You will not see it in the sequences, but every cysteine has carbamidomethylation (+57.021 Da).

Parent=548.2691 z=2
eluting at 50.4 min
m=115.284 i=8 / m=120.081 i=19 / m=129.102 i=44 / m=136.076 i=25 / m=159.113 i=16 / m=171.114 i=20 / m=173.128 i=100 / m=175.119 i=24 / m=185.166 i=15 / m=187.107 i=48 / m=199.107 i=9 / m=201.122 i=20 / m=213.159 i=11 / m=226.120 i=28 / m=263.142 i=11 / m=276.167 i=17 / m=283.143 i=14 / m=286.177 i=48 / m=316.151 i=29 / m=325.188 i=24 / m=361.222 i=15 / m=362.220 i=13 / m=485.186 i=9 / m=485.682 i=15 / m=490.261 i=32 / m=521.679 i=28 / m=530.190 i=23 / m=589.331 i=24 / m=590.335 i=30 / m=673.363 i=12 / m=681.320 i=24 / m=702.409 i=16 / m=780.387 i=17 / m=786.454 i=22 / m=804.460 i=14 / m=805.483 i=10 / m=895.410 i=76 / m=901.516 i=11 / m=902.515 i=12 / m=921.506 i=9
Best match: SIDVFEETR, probability 99%
Theoretical neutral mass: 1094.5244 Da; Mass error: -0.7 ppm; Matched intensity: 35%; Backbone bonds with an ion: 5 of 8; Protein: Homogentisate 1,2-dioxygenase (HGD, Q93099); Residues: 189-197; Neutral mass: 1094.524 Da
Marked peaks: 175.119 is y1, 276.167 is y2, 681.320 is y5, 780.387 is y6, 895.410 is y7, 201.122 is b2, 316.151 is b3, 173.128 is a2, 120.081 is imm(F)

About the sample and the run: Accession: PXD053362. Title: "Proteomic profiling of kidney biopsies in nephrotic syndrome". The sample is from Homo sapiens. The sample was digested using trypsin. Measured on Orbitrap Exploris 480 (HCD).